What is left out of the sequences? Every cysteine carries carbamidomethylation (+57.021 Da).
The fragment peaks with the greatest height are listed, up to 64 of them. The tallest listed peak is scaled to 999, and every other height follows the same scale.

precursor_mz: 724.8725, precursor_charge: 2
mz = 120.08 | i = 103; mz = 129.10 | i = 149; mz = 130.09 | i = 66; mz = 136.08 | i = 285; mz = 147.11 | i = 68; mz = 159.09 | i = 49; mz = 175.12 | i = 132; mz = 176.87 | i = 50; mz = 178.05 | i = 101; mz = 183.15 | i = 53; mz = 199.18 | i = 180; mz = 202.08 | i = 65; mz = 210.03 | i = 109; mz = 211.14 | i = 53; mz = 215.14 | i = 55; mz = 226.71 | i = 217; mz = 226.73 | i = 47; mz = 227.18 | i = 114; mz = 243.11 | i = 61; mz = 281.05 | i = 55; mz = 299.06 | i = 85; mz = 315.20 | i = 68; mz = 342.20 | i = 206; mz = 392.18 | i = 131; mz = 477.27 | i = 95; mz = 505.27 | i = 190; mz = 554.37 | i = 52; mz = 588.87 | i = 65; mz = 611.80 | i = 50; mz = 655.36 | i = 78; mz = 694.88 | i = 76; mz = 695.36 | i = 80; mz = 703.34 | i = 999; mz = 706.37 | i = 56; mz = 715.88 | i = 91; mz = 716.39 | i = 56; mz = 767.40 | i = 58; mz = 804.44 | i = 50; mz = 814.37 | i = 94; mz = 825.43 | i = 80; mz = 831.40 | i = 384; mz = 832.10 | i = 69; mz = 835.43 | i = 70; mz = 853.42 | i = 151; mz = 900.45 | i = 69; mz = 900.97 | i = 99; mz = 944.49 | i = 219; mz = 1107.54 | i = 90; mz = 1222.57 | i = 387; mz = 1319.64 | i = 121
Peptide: ILDYIQPSTQDR
Conf.: 0.99
Not ruled out: none in contention
PTMs: none
Molecular formula: C63H101N17O22
Mass error: -0.2 ppm
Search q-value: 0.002
Protein match: RNA-binding protein 6 (RBM6, P78332)
Species: Homo sapiens
Cleavage: one end was not made by the enzyme
Order not fixed by the main ion series: P7-D11
Fragment annotation: 136.08 [Imm-Y]; 175.12 [y(1)+]; 199.18 [a(2)+]; 227.18 [b(2)+]; 342.20 [b(3)+]; 392.18 [internal-LDY]; 505.27 [b(4)+]; 703.34 [y(6)+]; 715.88 [prec-H2O++]; 814.37 [y(7)-NH3+]; 831.40 [y(7)+]; 944.49 [y(8)+]; 1107.54 [y(9)+]; 1222.57 [y(10)+]

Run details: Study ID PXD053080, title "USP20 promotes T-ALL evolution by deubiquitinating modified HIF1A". Organism of origin: Homo sapiens. Recorded for this sample: material: cell lysate immunoprecipitate; genotype: USP20-Flag overexpression; treatment: control IgG pull-down. Digestion was done with trypsin. The measurements were made on Orbitrap Exploris 480. Fragment m/z values are singly charged equivalents where a charge could be assigned, and as recorded otherwise.